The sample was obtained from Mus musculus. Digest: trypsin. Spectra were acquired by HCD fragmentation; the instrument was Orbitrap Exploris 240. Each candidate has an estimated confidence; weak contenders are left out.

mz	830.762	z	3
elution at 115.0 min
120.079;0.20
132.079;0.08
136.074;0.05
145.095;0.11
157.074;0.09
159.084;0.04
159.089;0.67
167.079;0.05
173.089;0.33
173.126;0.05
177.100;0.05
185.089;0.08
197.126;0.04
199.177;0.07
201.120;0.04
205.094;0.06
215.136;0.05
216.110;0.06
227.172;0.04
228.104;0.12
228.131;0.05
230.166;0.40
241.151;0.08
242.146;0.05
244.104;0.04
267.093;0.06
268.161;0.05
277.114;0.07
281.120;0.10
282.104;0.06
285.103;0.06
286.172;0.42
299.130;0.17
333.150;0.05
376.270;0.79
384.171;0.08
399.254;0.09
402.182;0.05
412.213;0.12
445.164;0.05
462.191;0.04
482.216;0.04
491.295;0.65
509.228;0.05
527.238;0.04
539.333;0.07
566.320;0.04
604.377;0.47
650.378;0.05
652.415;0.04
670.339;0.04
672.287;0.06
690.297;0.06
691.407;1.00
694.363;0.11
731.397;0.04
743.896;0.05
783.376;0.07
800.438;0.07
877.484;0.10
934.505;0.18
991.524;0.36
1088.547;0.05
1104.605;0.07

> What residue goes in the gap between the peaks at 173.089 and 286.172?
It works out to 113.083, which fits leucine or isoleucine (L/I) (residue mass 113.084).

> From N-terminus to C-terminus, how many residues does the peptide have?
21 residues long.

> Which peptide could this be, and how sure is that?
TALLQGFELDPSNLGGWSLDK(tmt)
Certainty: 99%

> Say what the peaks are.
120.08 = immonium F | 145.10 = a2+ | 159.09 = immonium W | 167.08 = internal PS-H2O | 173.09 = b2+ | 173.13 = internal SL-CO | 177.10 = internal GF-CO | 185.09 = internal PS | 199.18 = internal LL-CO | 201.12 = internal SL | 205.09 = internal GF | 216.11 = internal GW-CO | 227.17 = internal LL | 228.13 = internal NL | 230.17 = cleaved tag | 242.15 = internal LQ | 244.10 = internal GW | 268.16 = b3-H2O+ | 277.11 = internal FE | 281.12 = internal PSN-H2O | 286.17 = b3+ | 299.13 = internal PSN | 333.15 = internal QGF | 376.27 = y1+ | 399.25 = b4+ | 412.21 = internal PSNL | 462.19 = internal QGFE | 491.30 = y2+ | 566.32 = b6-H2O+ | 604.38 = y3+ | 691.41 = y4+ | 731.40 = b7+ | 877.48 = y5+ | 934.51 = y6+ | 991.52 = y7+ | 1088.55 = b10+ | 1104.61 = y8+

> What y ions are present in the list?
y1, y2, y3, y4, y5, y6, y7 and y8.

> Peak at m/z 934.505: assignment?
m/z 934.505 = y6+; the last 6 residues (GWSLDK), charge 1+.

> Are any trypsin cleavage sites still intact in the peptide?
No.

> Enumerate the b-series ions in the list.
b2, b3, b4, b7 and b10.